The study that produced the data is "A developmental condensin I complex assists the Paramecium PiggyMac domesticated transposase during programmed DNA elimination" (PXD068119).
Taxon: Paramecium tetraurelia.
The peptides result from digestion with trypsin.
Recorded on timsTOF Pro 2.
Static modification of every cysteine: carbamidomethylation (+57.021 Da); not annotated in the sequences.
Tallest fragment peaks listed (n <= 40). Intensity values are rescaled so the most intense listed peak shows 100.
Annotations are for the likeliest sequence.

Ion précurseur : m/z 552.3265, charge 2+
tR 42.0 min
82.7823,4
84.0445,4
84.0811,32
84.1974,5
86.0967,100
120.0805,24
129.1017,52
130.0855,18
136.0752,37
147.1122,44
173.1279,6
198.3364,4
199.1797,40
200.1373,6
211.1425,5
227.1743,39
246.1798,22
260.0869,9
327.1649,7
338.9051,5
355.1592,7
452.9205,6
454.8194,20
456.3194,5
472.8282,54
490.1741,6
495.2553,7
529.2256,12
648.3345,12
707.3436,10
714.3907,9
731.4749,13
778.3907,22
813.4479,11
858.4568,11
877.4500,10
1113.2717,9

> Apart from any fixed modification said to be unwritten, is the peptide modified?
No, none.

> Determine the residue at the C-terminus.
The residue is lysine (K).

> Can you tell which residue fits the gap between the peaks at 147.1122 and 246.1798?
The peaks are 99.0676 apart, matching valine (V) with residue mass 99.0684.

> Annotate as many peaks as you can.
147.1122 y1 +K, 246.1798 y2 +V, 456.3194 y4 +PI, 731.4749 y6 +KF, 260.0869 b3 +GDS, 648.3345 b6 +IKF, 858.4568 b8 +PI, 129.1017 y1-H2O, 130.0855 y1-NH3, 355.1592 b4-H2O, 84.0811 K-NH3 immonium, 86.0967 L/I immonium, 120.0805 F immonium

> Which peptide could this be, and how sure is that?
1. GDSIKFPIVK	very strong

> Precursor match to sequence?
Theoretical m/z = 552.3266, thus error = -0.2 ppm.

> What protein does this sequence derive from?
60S ribosomal protein L18a (GSPATT00006197001, A0C0M7), residues 159 to 168; number of other genes with the same peptide: 2.

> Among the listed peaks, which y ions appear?
y1, y2, y4 and y6.

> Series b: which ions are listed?
b3, b6 and b8.